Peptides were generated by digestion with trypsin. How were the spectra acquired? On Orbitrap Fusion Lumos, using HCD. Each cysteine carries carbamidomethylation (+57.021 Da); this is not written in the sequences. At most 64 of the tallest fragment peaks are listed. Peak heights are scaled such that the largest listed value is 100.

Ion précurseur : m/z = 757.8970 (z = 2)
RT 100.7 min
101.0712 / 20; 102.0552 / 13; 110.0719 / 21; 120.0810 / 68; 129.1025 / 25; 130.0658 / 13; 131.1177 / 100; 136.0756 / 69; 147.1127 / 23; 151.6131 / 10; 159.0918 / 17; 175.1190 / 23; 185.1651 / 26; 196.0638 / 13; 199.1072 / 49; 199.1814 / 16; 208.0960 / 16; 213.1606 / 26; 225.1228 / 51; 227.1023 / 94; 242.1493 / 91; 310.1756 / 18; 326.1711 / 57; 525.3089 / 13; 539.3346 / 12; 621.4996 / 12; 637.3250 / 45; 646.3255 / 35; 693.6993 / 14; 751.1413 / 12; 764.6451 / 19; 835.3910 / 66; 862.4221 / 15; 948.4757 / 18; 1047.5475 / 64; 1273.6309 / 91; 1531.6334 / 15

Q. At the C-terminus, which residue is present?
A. The residue is lysine (K).

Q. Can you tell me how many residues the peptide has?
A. Residue count: 12.

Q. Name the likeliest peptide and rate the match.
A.
1. LQPEVITNYFYK (99%)

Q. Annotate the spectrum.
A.
101.07	imm(Q)
102.06	imm(E)
120.08	imm(F)
129.10	y1-H2O
136.08	imm(Y)
147.11	y1
185.17	int VI-CO
199.11	int PE-CO
213.16	int VI
225.12	b2-NH3
227.10	int PE
242.15	b2
310.18	y2
326.17	int PEV
637.33	y10++
835.39	y6
948.48	y7
1047.55	y8
1273.63	y10